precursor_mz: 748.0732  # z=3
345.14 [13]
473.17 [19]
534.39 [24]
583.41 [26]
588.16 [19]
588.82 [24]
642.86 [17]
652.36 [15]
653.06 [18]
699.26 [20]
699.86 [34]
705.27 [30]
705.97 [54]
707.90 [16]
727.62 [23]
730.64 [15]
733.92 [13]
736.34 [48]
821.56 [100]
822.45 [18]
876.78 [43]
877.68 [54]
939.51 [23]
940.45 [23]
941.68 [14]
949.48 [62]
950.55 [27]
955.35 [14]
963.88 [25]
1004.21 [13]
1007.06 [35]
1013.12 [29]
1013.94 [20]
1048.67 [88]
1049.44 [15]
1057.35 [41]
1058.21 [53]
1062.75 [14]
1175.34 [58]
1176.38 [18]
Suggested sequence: KTDKQPLQKPSHC[Carbamidomethyl]TIYVAK, 99%
Mods: carbamidomethylation on C13 | Theoretical neutral mass: 2241.1940 Da | Precursor mass error: +1.7 ppm | Intensity explained: 43% | Backbone bonds with an ion: 10 of 18 | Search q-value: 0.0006 | Protein's organism: Homo sapiens
Identified fragments:
345.14 [13] b3
473.17 [19] b4
534.39 [24] b9++
583.41 [26] none
588.16 [19] y10++
588.82 [24] none
642.86 [17] b16+++
652.36 [15] y11++
653.06 [18] none
699.26 [20] none
699.86 [34] none
705.27 [30] none
705.97 [54] none
707.90 [16] none
727.62 [23] none
730.64 [15] none
733.92 [13] none
736.34 [48] none
821.56 [100] y14++
822.45 [18] none
876.78 [43] none
877.68 [54] none
939.51 [23] b8
940.45 [23] none
941.68 [14] none
949.48 [62] y16++
950.55 [27] none
955.35 [14] none
963.88 [25] b16++
1004.21 [13] b17-H2O++
1007.06 [35] y17++
1013.12 [29] b17++
1013.94 [20] none
1048.67 [88] b18++
1049.44 [15] none
1057.35 [41] y18++
1058.21 [53] none
1062.75 [14] none
1175.34 [58] none
1176.38 [18] none

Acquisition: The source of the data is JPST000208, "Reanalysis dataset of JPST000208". Sample source (organism): Homo sapiens. Proteolytic enzyme: trypsin. Spectrometer: LTQ Orbitrap Velos. Fragment tolerance: 0.5 m/z.